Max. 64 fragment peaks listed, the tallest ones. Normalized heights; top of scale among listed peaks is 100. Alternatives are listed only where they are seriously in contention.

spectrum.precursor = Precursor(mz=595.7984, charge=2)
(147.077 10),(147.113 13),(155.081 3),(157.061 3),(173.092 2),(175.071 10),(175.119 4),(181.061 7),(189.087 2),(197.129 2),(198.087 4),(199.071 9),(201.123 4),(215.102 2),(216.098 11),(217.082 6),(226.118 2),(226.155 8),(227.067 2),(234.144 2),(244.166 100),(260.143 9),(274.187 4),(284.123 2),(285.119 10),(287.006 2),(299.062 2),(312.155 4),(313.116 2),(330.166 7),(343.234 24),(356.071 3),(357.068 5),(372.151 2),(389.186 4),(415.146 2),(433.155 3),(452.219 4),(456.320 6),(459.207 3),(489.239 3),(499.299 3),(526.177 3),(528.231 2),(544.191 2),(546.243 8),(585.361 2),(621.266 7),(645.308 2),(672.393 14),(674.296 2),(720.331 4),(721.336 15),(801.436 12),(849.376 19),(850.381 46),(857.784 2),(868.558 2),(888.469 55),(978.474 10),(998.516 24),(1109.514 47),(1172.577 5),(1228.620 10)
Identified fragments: 147.077 [a2], 147.113 [y1], 157.061 [b2-18], 175.071 [b2], 189.087 [int. SE-28], 197.129 [int. VP], 198.087 [int. SQ-18], 199.071 [int. SE-18], 216.098 [int. SQ], 217.082 [int. SE], 226.155 [y2-18], 244.166 [y2], 285.119 [b3-18], 312.155 [int. SEI-18], 330.166 [int. SEI], 343.234 [y3], 372.151 [b4-18], 433.155 [int. SESE], 456.320 [y4], 459.207 [int. ESEI], 585.361 [y5], 672.393 [y6], 801.436 [y7], 888.469 [y8], 998.516 [y9-18]
Possible sequences:
  SSQSESEIVPK (0.99)
Modifications: none
Molecular formula: C49H83N13O21
Monoisotopic mass: 1189.5826 Da
Precursor error: -0.3 ppm
Intensity explained: 57%
Bonds covered: 9 of 10
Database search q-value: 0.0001
Organism: Mus musculus
Residues whose order the peaks leave open: none

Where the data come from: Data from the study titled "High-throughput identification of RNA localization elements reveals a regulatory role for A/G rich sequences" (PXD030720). Sample origin: Mus musculus. Sample details: material: RNA pull-down eluate from differentiated neuronal cell lysate; extract: desthiobiotinylated RNA affinity purification. Cleavage enzyme: trypsin. Data acquired on Q Exactive HF. Multiply charged fragments may be listed at their singly charged m/z, since the data were charge-deconvoluted.